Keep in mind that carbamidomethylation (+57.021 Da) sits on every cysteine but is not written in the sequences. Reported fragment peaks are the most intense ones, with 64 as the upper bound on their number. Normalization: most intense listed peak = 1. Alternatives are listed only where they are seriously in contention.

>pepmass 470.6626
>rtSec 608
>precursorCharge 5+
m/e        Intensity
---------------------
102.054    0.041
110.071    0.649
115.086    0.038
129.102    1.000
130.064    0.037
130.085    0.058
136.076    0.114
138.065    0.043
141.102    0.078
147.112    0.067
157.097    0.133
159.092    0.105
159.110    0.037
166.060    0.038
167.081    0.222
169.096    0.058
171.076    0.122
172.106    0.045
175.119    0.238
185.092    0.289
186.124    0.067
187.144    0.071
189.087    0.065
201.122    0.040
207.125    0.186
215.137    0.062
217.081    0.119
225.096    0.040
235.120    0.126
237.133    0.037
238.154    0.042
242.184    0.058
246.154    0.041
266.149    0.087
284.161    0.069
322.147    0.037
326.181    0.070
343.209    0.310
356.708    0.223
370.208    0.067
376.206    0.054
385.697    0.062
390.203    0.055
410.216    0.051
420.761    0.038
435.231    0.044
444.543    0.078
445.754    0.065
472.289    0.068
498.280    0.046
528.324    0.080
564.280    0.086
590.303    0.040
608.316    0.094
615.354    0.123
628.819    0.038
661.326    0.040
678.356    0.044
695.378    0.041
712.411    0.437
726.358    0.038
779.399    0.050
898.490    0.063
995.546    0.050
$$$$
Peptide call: TDLKPSHIEPHVPSVPSGKPAR, probability 90%
Mods: none
Chemical formula: C104H169N31O31
Precursor error: +7.0 ppm
Explained intensity: 44%
Cleavages seen: 10 of 21
Source protein: Pyruvate carboxylase (CSKR_100146, A0A8T1LZE6)
Residues: 525-546
Peptide ends: one end was not made by the enzyme
Order taken from the database: T1-D2, L3-H7, I8-V12, S14-V15, G18-K19
Annotated peaks: imm. E = 102.054, imm. H = 110.071, y3²⁺ = 172.106, y1 = 175.119, a2 = 189.087, b2 = 217.081, y2 = 246.154, internal-VPS-H2O = 266.149, internal-VPS = 284.161, internal-PSH = 322.147, y3-NH3 = 326.181, y3 = 343.209, y7²⁺ = 356.708, internal-PSGK = 370.208, b7²⁺ = 390.203, internal-PSHI = 435.231, y10²⁺ = 498.280, y5 = 528.324, y6 = 615.354, internal-PSHIEP = 661.326, y7-NH3 = 695.378, y7 = 712.411, b7 = 779.399, y9 = 898.490, y10 = 995.546

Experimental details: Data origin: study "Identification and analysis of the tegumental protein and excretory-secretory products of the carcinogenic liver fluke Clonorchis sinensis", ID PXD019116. Organisms in this study: Rattus norvegicus and Clonorchis sinensis. Proteome characterisation of adult Clonorchis sinensis liver flukes, a carcinogenic parasite, to find excretory-secretory products, tegument proteins and outer surface proteins. Three fractions were each analysed once: 6-h culture supernatant, sequentially extracted tegument, and surface-biotinylated proteins purified by streptavidin. The proteins were cleaved with trypsin. The measurements were made on LTQ Orbitrap Elite.